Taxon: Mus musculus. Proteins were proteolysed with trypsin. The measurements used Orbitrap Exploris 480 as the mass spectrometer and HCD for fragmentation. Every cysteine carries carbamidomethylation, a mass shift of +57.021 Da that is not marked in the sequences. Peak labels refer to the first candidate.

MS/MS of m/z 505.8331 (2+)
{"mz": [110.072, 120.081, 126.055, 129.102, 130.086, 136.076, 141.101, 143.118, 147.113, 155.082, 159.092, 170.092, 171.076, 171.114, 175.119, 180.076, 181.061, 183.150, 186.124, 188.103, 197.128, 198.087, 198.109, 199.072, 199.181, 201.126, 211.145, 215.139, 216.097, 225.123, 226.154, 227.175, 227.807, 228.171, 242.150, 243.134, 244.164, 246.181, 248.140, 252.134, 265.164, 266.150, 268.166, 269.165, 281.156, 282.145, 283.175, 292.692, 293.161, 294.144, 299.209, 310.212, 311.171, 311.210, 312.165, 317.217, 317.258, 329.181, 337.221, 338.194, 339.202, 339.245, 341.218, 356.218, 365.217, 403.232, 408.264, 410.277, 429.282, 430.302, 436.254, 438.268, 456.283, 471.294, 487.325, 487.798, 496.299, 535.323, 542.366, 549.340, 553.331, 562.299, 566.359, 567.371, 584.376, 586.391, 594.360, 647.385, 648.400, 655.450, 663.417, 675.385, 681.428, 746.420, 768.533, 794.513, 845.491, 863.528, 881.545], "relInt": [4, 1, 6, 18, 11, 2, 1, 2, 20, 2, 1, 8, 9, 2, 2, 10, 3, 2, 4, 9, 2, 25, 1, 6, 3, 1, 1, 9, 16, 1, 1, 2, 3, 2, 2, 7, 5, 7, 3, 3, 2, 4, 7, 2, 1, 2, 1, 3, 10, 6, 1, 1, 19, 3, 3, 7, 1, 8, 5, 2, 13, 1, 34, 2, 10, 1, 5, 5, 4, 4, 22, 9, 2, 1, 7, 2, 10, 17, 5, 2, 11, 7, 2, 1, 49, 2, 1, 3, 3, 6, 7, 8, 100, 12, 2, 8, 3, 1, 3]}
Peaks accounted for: 147.113 y1 +K | 244.164 y2 +P | 429.282 y4 +GK | 542.366 y5 +L | 655.450 y6 +L | 768.533 y7 +I | 243.134 b2 +EL | 356.218 b3 +I | 129.102 y1-H2O | 130.086 y1-NH3 | 226.154 y2-H2O | 225.123 b2-H2O | 215.139 a2
Shortlist:
- ELILLGKPK, probability 90%
Modifications: none | Molecular formula: C48H87N11O12 | Monoisotopic mass: 1009.6536 Da | Precursor mass error: -1.9 ppm | Share of listed intensity explained: 13% | Neutral mass: 1009.652 Da
Apparently also in the isolation window: QSLPPGLAVK/2 at m/z 505.30, with 216.097 b2 | 246.181 y2 | 317.217 y3 | 329.181 b3 | 430.302 y4 | 487.325 y5 | 584.376 y6 | 681.428 y7 | 794.513 y8 | 881.545 y9